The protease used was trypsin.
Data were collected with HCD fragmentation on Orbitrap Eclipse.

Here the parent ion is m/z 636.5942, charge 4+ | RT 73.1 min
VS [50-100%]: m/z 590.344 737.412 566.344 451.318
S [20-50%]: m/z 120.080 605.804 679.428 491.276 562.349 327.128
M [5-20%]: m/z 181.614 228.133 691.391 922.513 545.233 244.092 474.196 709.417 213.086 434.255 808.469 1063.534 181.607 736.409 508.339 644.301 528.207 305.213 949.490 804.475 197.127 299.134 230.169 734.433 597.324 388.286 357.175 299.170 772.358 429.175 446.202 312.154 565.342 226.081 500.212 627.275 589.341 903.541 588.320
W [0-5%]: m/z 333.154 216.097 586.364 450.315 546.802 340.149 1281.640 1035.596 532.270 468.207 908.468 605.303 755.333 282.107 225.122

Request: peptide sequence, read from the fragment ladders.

The neutral mass calculated from the precursor m/z 636.5942 and charge 4+ is 2542.348 Da.

y ladder, starting at 19.018 for water plus a proton, read from the C-terminus:
y1 451.318: +432.300 = K(+304.21)
y2 566.344: +115.026 = D
y3 679.428: +113.084 = L/I
y4 808.469: +129.041 = E
y5 922.513: +114.044 = N
y6 1035.596: +113.083 = L/I
Step from the final y ion to the whole peptide (MH+): 1507.76 = a stretch that the mass alone does not identify

Start at 1.007 (a proton) and follow the b series from the N-terminus:
b1 434.255: +433.248 = E with the terminal +304.21
b2 491.276: +57.021 = G
b3 590.344: +99.068 = V
b4 737.412: +147.068 = F
b6 949.490: +212.078 = a mass that would fit D + P
b7 1063.534: +114.044 = N
b9 1281.640: +218.106 = a mass that would fit A + F

The complement of y 1035.596 lies 227.13 from b 1281.640: a mass that would fit A + R, or L/I + N, or Q + V

Together the steps give [TMTpro]-EGVF(212.078 Da)N(218.106 Da)(227.13 Da)LNELDK[TMTpro], with each open stretch written as its mass. L is written for L/I.

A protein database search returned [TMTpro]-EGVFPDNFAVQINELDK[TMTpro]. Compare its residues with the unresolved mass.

212.078: PD, 212.080 by calculation
218.106: FA, 218.106 by calculation
227.13: VQ, 227.127 by calculation
The peptide's calculated mass is 2542.356 Da.

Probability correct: 99%
Peaks accounted for:
120.080	immonium F
213.086	internal-PD
216.097	internal-NE-CO
226.081	internal-NE-H2O
228.133	internal-VQ
244.092	internal-NE
299.170	internal-AVQ
305.213	whole tag
327.128	internal-PDN
333.154	internal-NFA
357.175	internal-INE
434.255	b1
451.318	y1
474.196	internal-FPDN
491.276	b2
545.233	internal-PDNFA
562.349	a3
566.344	y2
590.344	b3
644.301	internal-PDNFAV
679.428	y3
709.417	a4
737.412	b4
808.469	y4
922.513	y5
949.490	b6
1035.596	y6
1063.534	b7
1281.640	b9